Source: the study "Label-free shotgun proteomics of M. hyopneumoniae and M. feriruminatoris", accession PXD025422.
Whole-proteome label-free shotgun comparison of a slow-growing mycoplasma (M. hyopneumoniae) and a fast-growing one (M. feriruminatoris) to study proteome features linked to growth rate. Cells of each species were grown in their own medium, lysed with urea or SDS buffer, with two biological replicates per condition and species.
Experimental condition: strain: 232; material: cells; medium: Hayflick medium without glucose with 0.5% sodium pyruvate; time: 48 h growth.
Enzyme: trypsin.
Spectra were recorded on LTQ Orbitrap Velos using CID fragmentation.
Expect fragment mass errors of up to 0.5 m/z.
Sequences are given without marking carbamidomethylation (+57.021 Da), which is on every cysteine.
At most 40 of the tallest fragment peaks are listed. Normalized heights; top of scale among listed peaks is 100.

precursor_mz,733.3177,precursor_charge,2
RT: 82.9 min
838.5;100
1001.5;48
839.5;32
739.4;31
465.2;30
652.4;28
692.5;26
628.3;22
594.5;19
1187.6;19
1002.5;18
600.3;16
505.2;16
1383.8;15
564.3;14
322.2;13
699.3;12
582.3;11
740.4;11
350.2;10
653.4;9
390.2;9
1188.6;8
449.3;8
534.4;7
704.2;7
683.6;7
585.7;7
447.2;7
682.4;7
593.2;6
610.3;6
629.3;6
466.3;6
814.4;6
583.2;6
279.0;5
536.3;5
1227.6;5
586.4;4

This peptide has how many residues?
It contains 11 residues.

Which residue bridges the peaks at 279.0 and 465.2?
The two peaks differ by 186.2; this matches tryptophan (W), residue mass 186.1.

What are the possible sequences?
YDWYVSFDNEK
ID confidence: 0.99

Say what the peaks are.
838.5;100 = y7
1001.5;48 = y8
839.5;32 = y7 13C
739.4;31 = y6
465.2;30 = b3
652.4;28 = y5
692.5;26 = unassigned
628.3;22 = b4
594.5;19 = y9(2+)
1187.6;19 = y9
1002.5;18 = y8 13C
600.3;16 = a4
505.2;16 = y4
1383.8;15 = unassigned
564.3;14 = unassigned
322.2;13 = unassigned
699.3;12 = a5
582.3;11 = unassigned
740.4;11 = y6 13C
350.2;10 = unassigned
653.4;9 = y5 13C
390.2;9 = y3
1188.6;8 = y9 13C
449.3;8 = unassigned
534.4;7 = unassigned
704.2;7 = unassigned
683.6;7 = unassigned
585.7;7 = unassigned
447.2;7 = b3-H2O
682.4;7 = unassigned
593.2;6 = unassigned
610.3;6 = b4-H2O
629.3;6 = b4 13C
466.3;6 = b3 13C
814.4;6 = b6
583.2;6 = unassigned
279.0;5 = b2
536.3;5 = unassigned
1227.6;5 = unassigned
586.4;4 = unassigned